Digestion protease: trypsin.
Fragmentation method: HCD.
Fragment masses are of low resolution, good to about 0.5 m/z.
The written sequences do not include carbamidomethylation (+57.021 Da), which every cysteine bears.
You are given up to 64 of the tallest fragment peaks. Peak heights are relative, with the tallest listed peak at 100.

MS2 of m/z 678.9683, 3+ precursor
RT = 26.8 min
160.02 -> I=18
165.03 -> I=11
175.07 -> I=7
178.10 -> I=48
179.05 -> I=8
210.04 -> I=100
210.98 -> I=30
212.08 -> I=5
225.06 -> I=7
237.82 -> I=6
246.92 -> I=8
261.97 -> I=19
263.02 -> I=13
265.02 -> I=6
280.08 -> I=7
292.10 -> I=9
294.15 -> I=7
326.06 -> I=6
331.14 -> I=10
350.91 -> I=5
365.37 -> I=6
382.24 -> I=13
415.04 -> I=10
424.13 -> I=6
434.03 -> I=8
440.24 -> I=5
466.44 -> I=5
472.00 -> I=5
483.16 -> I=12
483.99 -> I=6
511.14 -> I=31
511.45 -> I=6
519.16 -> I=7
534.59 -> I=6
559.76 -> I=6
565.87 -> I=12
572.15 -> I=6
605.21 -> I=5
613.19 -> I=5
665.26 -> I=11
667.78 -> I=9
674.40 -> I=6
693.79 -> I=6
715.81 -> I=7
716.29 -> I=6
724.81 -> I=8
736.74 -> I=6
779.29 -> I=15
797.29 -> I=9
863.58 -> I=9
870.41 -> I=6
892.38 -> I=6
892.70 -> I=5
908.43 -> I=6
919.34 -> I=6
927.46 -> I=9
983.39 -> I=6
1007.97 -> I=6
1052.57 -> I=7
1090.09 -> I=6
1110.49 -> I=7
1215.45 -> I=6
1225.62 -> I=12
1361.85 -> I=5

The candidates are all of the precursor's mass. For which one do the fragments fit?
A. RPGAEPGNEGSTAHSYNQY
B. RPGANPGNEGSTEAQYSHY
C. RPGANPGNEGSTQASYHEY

The answer is RPGAEPGNEGSTAHSYNQY, option A. Series b and y, matched ions: 15 for A, 6 for B and 6 for C.

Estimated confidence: very strong
Peak annotations:
292.10	y(2)-18
294.15	b(3)-17
382.24	b(4)
424.13	y(3)
483.16	b(10)^2 or a(5)
511.14	b(5)
665.26	b(7)
674.40	y(5)
715.81	b(15)-18^2
724.81	b(15)^2
779.29	b(8)
797.29	b(16)-18^2
863.58	b(17)^2
908.43	b(9)
927.46	b(18)^2
983.39	y(8)